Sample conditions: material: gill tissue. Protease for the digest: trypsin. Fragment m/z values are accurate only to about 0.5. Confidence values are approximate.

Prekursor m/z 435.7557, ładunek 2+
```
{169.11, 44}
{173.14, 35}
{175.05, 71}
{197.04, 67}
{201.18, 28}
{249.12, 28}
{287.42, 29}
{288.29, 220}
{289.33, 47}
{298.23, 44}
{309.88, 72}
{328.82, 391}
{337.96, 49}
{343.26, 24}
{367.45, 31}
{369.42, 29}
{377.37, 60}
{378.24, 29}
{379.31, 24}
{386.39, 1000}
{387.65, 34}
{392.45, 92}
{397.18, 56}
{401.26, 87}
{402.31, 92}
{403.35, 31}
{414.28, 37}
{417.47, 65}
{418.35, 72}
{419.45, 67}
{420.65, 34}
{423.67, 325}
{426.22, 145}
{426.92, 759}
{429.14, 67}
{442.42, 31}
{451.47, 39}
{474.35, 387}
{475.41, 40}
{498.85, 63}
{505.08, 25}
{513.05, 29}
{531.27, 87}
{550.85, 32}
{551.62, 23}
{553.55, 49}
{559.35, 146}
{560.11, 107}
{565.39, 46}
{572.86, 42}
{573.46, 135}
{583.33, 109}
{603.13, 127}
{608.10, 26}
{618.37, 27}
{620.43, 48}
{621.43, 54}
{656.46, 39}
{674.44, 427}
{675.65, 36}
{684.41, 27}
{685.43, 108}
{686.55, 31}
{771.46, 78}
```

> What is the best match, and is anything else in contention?
VPTVGELR [99%]

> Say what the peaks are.
169.11 a2, 288.29 y2, 298.23 b3, 328.82 y6-18^2, 386.39 y7^2, 426.92 p-18^2, 474.35 y4, 475.41 y4 isotope, 565.39 b6-18, 573.46 y5, 583.33 b6, 656.46 y6-18, 674.44 y6, 771.46 y7

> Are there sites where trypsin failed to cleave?
No missed sites.